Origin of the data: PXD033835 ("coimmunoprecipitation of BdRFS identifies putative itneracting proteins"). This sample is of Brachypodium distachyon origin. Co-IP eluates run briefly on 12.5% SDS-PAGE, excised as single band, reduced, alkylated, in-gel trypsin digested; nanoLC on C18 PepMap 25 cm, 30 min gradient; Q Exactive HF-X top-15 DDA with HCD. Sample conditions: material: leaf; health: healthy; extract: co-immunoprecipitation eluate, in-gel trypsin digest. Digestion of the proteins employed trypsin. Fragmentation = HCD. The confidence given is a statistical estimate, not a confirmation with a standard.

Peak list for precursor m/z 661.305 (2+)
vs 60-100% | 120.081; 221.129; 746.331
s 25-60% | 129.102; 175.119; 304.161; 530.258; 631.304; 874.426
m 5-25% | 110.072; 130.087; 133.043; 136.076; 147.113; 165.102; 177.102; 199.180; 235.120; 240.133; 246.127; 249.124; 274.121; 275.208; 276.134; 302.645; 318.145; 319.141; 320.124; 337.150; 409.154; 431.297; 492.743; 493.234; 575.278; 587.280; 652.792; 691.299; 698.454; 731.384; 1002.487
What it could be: {"GDFQKDTPEER": "99%"}
Chemical formula: C55H84N16O22
Calculated mass: 1320.5946 Da
Explained intensity: 57%
Bond coverage: 8 of 10
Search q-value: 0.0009
Protein match: transketolase (LOC100837200, I1H1V5)
Protein positions: 471-481
Taxon: Brachypodium distachyon
Order not fixed by the main ion series: G1-D2, P8-E9
Matched peaks:
175.119: y1
304.161: y2
530.258: y4
631.304: y5
746.331: y6
874.426: y7
1002.487: y8
575.278: y9++
320.124: b3
691.299: b6
492.743: y8-H2O++
493.234: y8-NH3++
337.150: b6-H2O++
652.792: parent-NH3++
276.134: int FQ
120.081: imm F